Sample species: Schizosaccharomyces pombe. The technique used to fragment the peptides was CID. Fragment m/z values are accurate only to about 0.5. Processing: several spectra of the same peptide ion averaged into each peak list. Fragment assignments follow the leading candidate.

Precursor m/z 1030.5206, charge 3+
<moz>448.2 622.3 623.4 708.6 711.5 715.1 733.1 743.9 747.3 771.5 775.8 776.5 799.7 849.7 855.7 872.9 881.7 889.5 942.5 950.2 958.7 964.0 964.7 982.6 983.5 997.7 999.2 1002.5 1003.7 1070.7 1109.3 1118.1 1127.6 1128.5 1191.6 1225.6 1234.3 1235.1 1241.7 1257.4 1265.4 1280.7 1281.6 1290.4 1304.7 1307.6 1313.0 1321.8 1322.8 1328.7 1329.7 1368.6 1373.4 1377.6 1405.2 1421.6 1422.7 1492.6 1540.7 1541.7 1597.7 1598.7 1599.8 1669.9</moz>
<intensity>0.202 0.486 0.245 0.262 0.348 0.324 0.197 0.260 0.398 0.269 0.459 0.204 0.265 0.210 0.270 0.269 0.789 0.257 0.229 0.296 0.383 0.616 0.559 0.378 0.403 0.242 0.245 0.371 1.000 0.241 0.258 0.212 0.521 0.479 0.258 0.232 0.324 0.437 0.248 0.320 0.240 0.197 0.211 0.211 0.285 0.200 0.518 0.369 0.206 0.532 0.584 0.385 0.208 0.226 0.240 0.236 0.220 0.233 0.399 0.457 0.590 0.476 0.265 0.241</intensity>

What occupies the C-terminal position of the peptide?
Lysine, symbol K.

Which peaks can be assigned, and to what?
m/z 448.2: y4
m/z 983.5: y8
m/z 1127.6: y10 +GS
m/z 1241.7: y11 +N
m/z 1328.7: y12 +S
m/z 1540.7: y14 +PD
m/z 1597.7: y15 +G
m/z 799.7: y15^2+
m/z 1235.1: y24^2+
m/z 964.0: y27^3+ +HQR
m/z 622.3: b5
m/z 776.5: b7 +PG
m/z 889.5: b8 +L
m/z 1002.5: b9 +L
m/z 1307.6: b12 +SM[+15.9949]A
m/z 1421.6: b13 +N
m/z 711.5: b13^2+
m/z 1492.6: b14 +A
m/z 747.3: b14^2+
m/z 775.8: b15^2+ +G
m/z 1118.1: b22^2+
m/z 1191.6: b23^2+ +F
m/z 1265.4: b24^2+ +F
m/z 1321.8: b25^2+ +I
m/z 1225.6: y24-H2O^2+
m/z 872.9: b17-NH3^2+ or b17-H2O^2+
m/z 881.7: b17^2+ or b25^3+
m/z 623.4: b5 M+1
m/z 1541.7: y14 M+1
m/z 1598.7: y15 M+1

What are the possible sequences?
LSHQRPGLLSM[+15.9949]ANAGPDSNGSQFFITTVK (99%)

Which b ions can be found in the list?
b5, b7, b8, b9, b12, b13, b14, b15, b22, b23, b24 and b25.

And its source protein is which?
Peptidyl-prolyl cis-trans isomerase B (cyp4, O94273), residues 113 to 141.